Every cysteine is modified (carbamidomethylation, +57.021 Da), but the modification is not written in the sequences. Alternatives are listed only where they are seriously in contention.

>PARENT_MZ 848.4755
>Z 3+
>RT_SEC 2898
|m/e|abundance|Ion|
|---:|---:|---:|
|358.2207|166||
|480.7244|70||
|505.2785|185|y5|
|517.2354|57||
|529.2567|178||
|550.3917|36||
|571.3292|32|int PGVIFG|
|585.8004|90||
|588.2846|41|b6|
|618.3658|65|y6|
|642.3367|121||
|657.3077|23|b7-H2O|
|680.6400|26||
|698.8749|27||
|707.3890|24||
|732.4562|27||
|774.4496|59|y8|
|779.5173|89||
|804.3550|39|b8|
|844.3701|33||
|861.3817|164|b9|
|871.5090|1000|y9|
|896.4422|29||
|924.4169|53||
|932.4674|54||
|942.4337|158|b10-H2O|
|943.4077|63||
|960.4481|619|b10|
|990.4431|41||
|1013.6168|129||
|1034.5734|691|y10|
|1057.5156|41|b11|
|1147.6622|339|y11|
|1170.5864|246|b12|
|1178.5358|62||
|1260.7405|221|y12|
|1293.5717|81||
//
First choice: M(ox)ALNAASEGVPIILLYPGVIFGPGK
Confidence: very strong
Molecular formula: C119H191N27O32S | Mass error: +7.0 ppm | Matched intensity: 73% | Backbone bonds with an ion: 13 of 24 | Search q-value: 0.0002 | Precursor neutral mass: 2542.405 Da

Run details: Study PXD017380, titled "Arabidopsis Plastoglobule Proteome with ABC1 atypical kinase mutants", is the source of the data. The sample was sourced from Arabidopsis thaliana. Conditions of this sample: strain: Col-0; time: 2.5 weeks growth; medium: soil, 16 hour photoperiod. Proteolysis was carried out with trypsin. Instrument: Q Exactive.